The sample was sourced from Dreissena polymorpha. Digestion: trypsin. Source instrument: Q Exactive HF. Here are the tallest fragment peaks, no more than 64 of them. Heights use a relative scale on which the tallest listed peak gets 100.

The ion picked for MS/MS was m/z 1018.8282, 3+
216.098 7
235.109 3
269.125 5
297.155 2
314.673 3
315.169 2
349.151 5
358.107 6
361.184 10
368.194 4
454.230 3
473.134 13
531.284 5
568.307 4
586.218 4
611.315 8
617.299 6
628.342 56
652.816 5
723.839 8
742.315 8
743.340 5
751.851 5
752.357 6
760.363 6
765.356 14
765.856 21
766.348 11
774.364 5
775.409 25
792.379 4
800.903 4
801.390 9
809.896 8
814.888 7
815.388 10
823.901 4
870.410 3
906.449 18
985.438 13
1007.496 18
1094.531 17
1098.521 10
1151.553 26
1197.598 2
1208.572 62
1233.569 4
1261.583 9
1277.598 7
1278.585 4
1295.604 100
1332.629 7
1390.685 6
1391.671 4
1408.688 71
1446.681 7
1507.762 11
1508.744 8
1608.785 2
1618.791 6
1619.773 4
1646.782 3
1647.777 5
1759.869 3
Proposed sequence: C(+39.99)DVDIRKDLYANTVLSGGSTMFPGIADR
Chance of being right: 0.70
Other contenders: nothing close
Observed mass: 3053.463 Da
Peak assignments:
internal NT 216.10
internal YA 235.11
internal NTV-H2O 297.16
y6²⁺ 314.67
internal NTV 315.17
internal YAN 349.15
b3 358.11
y3 361.18
internal PGIAD 454.23
b4 473.13
y5 531.28
b5 586.22
y6-NH3 611.32
y6 628.34
b12²⁺ 723.84
b6 742.32
b13-H2O²⁺ 765.36
b13-NH3²⁺ 765.86
b13²⁺ 774.36
y7 775.41
b14-H2O²⁺ 814.89
b14-NH3²⁺ 815.39
b14²⁺ 823.90
b7 870.41
y8 906.45
b8 985.44
y9 1007.50
y10 1094.53
b9 1098.52
y11 1151.55
y12 1208.57
b10 1261.58
y13-H2O 1277.60
y13-NH3 1278.59
y13 1295.60
b11 1332.63
y14-H2O 1390.69
y14-NH3 1391.67
y14 1408.69
b12 1446.68
y15 1507.76
y16 1608.79
a14 1618.79
b14 1646.78
b14 isotope 1647.78
b15 1759.87